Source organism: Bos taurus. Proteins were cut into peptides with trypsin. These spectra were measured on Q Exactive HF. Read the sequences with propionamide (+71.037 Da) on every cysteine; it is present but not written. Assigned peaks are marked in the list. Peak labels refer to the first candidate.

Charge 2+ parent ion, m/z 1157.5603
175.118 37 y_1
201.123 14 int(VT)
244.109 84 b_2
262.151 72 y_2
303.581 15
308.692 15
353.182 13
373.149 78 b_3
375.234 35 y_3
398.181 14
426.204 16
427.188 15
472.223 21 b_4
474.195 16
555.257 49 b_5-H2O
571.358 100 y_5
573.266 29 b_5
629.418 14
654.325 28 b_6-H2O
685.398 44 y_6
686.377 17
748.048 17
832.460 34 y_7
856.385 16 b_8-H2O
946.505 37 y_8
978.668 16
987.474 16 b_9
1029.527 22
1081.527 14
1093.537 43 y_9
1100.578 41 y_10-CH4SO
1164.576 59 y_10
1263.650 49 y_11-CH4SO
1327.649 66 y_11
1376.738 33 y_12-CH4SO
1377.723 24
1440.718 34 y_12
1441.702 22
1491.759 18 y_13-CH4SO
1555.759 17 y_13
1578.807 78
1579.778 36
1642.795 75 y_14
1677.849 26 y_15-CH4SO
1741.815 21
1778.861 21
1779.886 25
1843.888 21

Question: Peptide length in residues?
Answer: It has 20 residues.

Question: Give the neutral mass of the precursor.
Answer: Result 2313.106 Da; calc: (m/z − 1.00728) × 2.

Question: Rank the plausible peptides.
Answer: GWEVTVSDLYAM[Oxidation]NFNPVISR [99%]